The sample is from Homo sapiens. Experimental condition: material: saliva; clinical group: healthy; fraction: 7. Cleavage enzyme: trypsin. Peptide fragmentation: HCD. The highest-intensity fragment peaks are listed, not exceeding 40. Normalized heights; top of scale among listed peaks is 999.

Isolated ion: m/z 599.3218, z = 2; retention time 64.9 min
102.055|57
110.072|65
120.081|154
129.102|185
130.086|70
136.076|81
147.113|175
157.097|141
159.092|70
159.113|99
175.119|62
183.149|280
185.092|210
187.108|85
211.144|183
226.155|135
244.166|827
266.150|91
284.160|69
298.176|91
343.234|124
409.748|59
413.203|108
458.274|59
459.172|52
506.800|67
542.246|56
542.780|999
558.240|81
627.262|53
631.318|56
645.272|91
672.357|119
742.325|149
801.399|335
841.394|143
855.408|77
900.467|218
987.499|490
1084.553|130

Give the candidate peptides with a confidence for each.
LPSVEEAEVPK
Confidence: firm
Could also be: none

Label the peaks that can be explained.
{"Imm-E": 102.055, "y1-H2O": 129.102, "y1-NH3": 130.086, "y1": 147.113, "int PS-CO": 157.097, "int SV-CO": 159.113, "a2": 183.149, "int PS": 185.092, "int SV": 187.108, "b2": 211.144, "y2-H2O": 226.155, "y2": 244.166, "int PSV-H2O": 266.150, "int PSV": 284.160, "b3": 298.176, "y3": 343.234, "int PSVE": 413.203, "int EEAE": 459.172, "int PSVEE": 542.246, "y10 2+": 542.780, "y6": 672.357, "y7": 801.399, "b8": 855.408, "y8": 900.467, "y9": 987.499, "y10": 1084.553}

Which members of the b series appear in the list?
b2, b3 and b8.